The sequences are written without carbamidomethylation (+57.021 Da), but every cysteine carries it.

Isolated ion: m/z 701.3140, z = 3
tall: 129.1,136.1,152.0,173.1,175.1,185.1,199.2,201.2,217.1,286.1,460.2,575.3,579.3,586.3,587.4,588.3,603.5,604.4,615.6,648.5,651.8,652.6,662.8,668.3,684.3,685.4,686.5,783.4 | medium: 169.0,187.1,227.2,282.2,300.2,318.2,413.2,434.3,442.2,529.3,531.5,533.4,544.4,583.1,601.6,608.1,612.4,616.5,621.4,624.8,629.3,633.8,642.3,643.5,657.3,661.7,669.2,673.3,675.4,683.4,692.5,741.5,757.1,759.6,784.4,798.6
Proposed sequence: SETIQDTDTQSLVGS(ph)PSTR
Match confidence: 0.95
Other candidates: none
Chemical formula: C81H137N24O39P | Explained intensity: 23% | Bonds covered: 6 of 18 | Source protein: Rho guanine nucleotide exchange factor 12 (ARHGEF12, Q9NZN5) | Position in protein: 327-345 | Protein's organism: Homo sapiens | Precursor neutral mass: 2100.920 Da
Peak annotations:
175.1	y1
460.2	y4
684.3	y6
783.4	y7
217.1	b2
318.2	b3
442.2	y4-H2O
529.3	y5-H3PO4
586.3	y6-H3PO4
300.2	b3-H2O
413.2	b4-H2O
668.3	p-H3PO4+++

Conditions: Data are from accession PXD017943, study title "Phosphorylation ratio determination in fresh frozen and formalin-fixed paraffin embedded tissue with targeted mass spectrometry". The analysed material came from Homo sapiens. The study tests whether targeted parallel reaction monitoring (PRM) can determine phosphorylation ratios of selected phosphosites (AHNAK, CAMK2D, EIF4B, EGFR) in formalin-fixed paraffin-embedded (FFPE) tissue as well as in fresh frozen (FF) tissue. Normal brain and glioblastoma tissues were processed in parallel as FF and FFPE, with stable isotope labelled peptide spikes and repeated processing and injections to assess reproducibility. These spectra were measured on Orbitrap Fusion Lumos. Fragment masses are of low resolution, good to about 0.5 m/z.